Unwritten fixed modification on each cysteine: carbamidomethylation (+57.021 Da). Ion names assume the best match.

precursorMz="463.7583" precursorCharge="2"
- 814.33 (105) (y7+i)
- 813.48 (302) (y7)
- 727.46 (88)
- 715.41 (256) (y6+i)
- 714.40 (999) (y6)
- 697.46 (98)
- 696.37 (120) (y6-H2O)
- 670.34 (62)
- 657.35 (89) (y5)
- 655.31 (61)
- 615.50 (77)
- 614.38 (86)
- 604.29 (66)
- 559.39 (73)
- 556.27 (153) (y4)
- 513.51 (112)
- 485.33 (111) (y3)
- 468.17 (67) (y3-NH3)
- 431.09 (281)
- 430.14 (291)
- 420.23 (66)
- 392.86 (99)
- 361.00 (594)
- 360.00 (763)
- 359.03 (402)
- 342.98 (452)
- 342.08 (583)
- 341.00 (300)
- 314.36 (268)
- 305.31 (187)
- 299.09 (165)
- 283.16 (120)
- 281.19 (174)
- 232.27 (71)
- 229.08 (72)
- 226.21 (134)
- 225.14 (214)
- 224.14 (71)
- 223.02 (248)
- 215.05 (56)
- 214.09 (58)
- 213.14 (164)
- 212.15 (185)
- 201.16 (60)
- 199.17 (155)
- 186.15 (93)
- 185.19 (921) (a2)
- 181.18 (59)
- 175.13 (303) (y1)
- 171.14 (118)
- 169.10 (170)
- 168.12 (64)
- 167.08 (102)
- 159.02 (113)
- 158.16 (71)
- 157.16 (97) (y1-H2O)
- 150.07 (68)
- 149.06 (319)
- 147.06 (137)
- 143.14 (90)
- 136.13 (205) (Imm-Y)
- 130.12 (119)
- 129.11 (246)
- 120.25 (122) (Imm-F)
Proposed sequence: IVGTAYFR [99%]
Modified residues: none | Chemical formula: C44H67N11O11 | Calculated mass: 925.5022 Da | Precursor error: -0.1 ppm | Matched intensity: 31% | Bond coverage: 6 of 7 | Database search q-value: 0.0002 | Precursor neutral mass: 925.502 Da

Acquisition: The origin of the sample is Mycolicibacterium smegmatis. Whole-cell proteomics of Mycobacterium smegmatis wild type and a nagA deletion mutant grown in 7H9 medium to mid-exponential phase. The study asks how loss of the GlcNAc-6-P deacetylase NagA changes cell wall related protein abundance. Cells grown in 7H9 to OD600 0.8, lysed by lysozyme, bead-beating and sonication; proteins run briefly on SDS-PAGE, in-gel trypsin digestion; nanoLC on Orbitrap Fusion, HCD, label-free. Experimental condition: material: whole cells; medium: Middlebrook 7H9; time: mid-exponential phase (OD600 0.8); genotype: wild type. Digestion protease: trypsin. Which instrument? Orbitrap Fusion. Fragment m/z values are accurate only to about 0.5.